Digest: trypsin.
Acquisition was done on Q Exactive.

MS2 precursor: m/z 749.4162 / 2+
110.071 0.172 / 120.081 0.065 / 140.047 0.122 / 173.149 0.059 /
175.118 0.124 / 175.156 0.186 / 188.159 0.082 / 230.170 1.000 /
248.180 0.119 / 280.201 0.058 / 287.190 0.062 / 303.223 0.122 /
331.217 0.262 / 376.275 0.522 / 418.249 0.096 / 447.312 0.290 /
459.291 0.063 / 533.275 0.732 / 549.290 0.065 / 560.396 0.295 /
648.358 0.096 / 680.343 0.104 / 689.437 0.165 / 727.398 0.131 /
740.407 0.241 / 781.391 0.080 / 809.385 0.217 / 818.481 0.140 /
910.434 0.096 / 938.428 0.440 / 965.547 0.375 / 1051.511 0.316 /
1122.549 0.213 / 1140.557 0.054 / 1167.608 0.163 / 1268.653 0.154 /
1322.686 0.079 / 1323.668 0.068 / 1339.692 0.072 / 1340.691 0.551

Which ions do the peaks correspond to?
- 376.275: y(1) +K[TMT6plex]
- 447.312: y(2) +A
- 560.396: y(3) +L
- 689.437: y(4) +E
- 818.481: y(5) +E
- 965.547: y(6) +F
- 1167.608: y(8) +SD
- 331.217: b(1) +[TMT6plex]-T
- 418.249: b(2) +S
- 533.275: b(3) +D
- 680.343: b(4) +F
- 809.385: b(5) +E
- 938.428: b(6) +E
- 1051.511: b(7) +L
- 1122.549: b(8) +A
- 303.223: a(1)
- 781.391: a(5)
- 910.434: a(6)
- 740.407: parent-H2O++
- 120.081: Imm-F
- 230.170: cleaved tag

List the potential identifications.
[TMT6plex]-TSDFEELAK[TMT6plex]
Confidence: 99%
Alternatives: -

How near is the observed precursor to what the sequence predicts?
By calculation the m/z is 749.4137, which means an error of +3.4 ppm.